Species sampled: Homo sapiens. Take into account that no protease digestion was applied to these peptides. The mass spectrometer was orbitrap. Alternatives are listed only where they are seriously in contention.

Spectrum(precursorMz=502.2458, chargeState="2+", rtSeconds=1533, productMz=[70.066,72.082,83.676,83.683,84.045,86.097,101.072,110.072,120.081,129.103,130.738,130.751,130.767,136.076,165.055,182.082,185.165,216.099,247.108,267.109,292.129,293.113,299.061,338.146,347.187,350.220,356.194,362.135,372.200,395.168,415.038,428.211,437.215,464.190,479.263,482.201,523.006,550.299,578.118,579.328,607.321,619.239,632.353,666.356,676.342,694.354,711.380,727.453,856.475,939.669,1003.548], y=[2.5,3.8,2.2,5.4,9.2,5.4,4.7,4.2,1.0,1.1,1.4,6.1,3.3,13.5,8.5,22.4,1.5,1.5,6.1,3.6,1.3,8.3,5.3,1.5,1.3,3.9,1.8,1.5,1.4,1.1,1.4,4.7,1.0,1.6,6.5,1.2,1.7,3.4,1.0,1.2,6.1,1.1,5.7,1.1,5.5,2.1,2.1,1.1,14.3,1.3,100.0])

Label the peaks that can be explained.
72.082 (imm. V), 84.045 (imm. E-H2O), 86.097 (imm. L/I), 101.072 (imm. Q), 110.072 (imm. H), 136.076 (imm. Y), 182.082 (y1), 185.165 (a2), 216.099 (internal AGS), 292.129 (y2-H2O), 293.113 (y2-NH3), 338.146 (internal HEA), 350.220 (b3), 395.168 (internal HEAG), 437.215 (internal VHEA), 479.263 (b4), 550.299 (b5), 579.328 (a6), 607.321 (b6), 666.356 (a7), 676.342 (b7-H2O), 694.354 (b7)

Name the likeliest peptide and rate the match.
1. LVHEAGSQY [very strong]

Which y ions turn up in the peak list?
y1.

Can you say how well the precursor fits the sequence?
The error is 0.0 ppm, given a calculated m/z of 502.2458.